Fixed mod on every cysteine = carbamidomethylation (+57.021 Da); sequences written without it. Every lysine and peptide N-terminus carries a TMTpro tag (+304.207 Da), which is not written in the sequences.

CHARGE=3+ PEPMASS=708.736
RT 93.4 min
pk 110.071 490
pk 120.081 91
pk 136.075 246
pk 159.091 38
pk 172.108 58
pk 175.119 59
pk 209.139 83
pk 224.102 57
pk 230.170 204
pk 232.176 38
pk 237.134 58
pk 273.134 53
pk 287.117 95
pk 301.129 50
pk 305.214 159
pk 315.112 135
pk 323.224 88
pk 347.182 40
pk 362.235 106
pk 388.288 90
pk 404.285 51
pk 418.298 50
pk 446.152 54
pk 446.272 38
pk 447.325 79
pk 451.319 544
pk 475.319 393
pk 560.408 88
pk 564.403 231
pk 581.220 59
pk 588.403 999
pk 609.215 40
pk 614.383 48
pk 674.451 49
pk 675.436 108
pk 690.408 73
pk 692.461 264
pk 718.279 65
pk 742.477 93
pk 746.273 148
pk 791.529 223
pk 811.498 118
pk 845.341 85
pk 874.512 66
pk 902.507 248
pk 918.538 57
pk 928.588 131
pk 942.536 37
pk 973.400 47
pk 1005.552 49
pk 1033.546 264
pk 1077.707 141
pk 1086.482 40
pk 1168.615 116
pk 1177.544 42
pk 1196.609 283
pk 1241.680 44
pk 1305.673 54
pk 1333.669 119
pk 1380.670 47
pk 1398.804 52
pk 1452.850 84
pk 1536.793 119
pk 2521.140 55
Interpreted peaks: 451.319 is y1, 564.403 is y2, 692.461 is y3, 791.529 is y4, 928.588 is y5, 1536.793 is y10, 362.235 is b1, 475.319 is b2, 588.403 is b3, 742.477 is b5, 902.507 is b6, 1033.546 is b7, 1196.609 is b8, 1333.669 is b9, 674.451 is y3-18, 675.436 is y3-17, 447.325 is a2, 560.408 is a3, 874.512 is a6, 1005.552 is a7, 1168.615 is a8, 1305.673 is a9, 209.139 is int HV-28, 237.134 is int HV, 273.134 is int YH-28, 301.129 is int YH, 315.112 is int PGC, 446.152 is int PGCM, 609.215 is int PGCMY, 746.273 is int PGCMYH, 110.071 is immonium H, 136.075 is immonium Y, 305.214 is intact tag
Best hit: GLLPGCMYHVQLK
Certainty: secure, 99%
Lower-ranked matches: none in contention
Theoretical neutral mass: 2123.1881 Da; Bond coverage: 11 of 12; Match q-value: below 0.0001; Organism: Mus musculus; Precursor neutral mass: 2123.186 Da; Order not fixed by the main ion series: P4-G5

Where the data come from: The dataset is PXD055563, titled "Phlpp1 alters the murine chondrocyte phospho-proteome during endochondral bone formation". The sample material stems from Mus musculus. The sample: material: chondrocytes; extract: total protein (unenriched); fraction: 09. Protease for the digest: trypsin. Measured on Orbitrap Fusion Lumos.